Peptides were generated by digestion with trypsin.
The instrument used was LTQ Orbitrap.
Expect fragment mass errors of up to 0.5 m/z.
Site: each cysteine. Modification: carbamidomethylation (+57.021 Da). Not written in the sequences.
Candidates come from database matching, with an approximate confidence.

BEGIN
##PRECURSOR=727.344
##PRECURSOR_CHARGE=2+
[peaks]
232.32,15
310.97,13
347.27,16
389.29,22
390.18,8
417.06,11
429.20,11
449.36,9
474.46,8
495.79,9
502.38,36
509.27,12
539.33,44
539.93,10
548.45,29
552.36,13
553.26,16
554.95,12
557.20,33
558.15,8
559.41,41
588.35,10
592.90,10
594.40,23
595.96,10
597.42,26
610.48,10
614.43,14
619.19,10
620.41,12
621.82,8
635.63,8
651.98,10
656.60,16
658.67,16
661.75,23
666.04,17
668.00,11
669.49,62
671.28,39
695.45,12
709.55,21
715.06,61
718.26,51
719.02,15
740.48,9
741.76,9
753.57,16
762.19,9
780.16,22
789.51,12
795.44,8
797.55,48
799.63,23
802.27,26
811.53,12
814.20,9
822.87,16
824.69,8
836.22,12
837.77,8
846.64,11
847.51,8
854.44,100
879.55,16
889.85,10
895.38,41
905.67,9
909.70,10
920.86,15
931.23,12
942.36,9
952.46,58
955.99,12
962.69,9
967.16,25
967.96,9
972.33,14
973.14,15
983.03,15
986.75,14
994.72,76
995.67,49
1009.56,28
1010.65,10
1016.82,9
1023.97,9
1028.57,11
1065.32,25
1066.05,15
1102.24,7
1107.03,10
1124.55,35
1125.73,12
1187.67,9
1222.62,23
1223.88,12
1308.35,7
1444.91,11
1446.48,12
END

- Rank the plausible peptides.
  FLQLGGS(ph)GGPLDGR - firm

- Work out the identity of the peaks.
  * 232.32 = y2
* 347.27 = y3
* 389.29 = b3
* 390.18 = b3 isotope
* 474.46 = a4
* 502.38 = b4
* 539.33 = y5-H2O
* 557.20 = y5
* 558.15 = y5 isotope
* 559.41 = b5
* 588.35 = a6 or y12-H2O(2+)
* 597.42 = y12(2+) or y6-NH3
* 614.43 = y6
* 671.28 = y7
* 718.26 = parent-H2O(2+)
* 740.48 = y8-H3PO4
* 797.55 = y9-H3PO4
* 854.44 = y10-H3PO4
* 895.38 = y9
* 952.46 = y10
* 1009.56 = b11-H3PO4
* 1010.65 = b11-H3PO4 isotope
* 1124.55 = b12-H3PO4
* 1125.73 = b12-H3PO4 isotope
* 1222.62 = b12

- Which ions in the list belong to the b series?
  b3, b4, b5 and b12.